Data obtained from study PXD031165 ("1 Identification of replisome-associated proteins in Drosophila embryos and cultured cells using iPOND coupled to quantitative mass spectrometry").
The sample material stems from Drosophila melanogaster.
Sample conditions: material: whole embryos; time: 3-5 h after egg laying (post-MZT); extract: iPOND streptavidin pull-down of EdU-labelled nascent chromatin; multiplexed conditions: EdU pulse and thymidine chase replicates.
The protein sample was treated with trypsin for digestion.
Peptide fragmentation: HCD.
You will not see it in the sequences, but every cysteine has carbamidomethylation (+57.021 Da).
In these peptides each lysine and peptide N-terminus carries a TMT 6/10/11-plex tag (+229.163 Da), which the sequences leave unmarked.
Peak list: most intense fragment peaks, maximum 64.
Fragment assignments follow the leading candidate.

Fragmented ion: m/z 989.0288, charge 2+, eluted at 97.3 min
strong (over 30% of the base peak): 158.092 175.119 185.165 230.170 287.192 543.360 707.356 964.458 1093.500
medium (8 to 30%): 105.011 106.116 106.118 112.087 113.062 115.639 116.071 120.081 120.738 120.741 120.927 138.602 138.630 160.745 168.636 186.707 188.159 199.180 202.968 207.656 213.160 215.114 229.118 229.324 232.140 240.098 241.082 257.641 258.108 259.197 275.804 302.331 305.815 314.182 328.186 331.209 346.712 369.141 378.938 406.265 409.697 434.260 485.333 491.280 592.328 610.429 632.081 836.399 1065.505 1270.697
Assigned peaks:
175.119  y1 +R
232.140  y2 +G
331.209  y3 +V
543.360  y5 +VL
1270.697  y11
287.192  b1 +G
434.260  b2 +F
491.280  b3 +G
592.328  b4 +T
707.356  b5 +D
836.399  b6 +E
964.458  b7 +Q
1093.500  b8 +E
158.092  y1-NH3
215.114  y2-NH3
314.182  y3-NH3
259.197  a1
406.265  a2
1065.505  a8
185.165  VL-CO internal
213.160  VL internal
229.118  ID internal
240.098  EQ-H2O internal
258.108  EQ internal
328.186  IDV internal
112.087  imm R-NH3
120.081  imm F
230.170  tag ion
Sequences that fit:
1) GFGTDEQEIIDVLVGR | 0.99
Chemical formula: C84[13C]4H142N21[15N]O29
Monoisotopic mass: 1976.0418 Da
Precursor mass error: +0.7 ppm
Share of listed intensity explained: 71%
Precursor neutral mass: 1976.043 Da
Residues whose order the peaks leave open: I9-D11, V12-L13